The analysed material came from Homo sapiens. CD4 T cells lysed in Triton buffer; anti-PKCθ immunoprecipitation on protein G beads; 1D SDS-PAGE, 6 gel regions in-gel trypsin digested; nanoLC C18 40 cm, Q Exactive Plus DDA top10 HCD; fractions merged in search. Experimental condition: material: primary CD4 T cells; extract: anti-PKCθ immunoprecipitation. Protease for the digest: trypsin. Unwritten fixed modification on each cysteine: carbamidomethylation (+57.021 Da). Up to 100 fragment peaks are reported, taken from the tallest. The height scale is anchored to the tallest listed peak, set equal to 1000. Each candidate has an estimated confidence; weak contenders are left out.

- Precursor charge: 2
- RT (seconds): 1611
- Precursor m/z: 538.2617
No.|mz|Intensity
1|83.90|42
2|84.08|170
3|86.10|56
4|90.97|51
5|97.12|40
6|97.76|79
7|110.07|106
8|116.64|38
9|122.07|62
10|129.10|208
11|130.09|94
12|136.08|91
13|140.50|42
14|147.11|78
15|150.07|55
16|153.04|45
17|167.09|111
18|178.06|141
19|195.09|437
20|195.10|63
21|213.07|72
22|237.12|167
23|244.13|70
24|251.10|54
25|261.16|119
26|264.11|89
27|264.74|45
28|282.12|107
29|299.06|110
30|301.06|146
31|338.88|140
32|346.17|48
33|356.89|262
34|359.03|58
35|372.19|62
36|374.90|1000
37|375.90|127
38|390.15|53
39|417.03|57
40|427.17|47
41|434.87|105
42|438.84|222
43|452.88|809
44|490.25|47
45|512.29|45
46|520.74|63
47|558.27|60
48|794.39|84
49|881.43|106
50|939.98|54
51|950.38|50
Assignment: GHSYLQENK (99%)
Modified residues: none; Chemical formula: C46H70N14O16; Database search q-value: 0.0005; Protein: NEDD4-binding protein 2-like 2 (N4BP2L2, Q92802); Taxon: Homo sapiens; Measured neutral mass: 1074.509 Da
Peaks accounted for: {"y1": 147.11, "y2": 261.16, "y6": 794.39, "y7": 881.43, "b2": 195.09, "b3": 282.12, "b5": 558.27, "y1-H2O": 129.10, "y1-NH3": 130.09, "y2-NH3": 244.13, "y3-H2O": 372.19, "b3-H2O": 264.11, "b4-H2O": 427.17, "a2": 167.09, "Imm-K-NH3": 84.08, "Imm-L/I": 86.10, "Imm-H": 110.07, "Imm-Y": 136.08}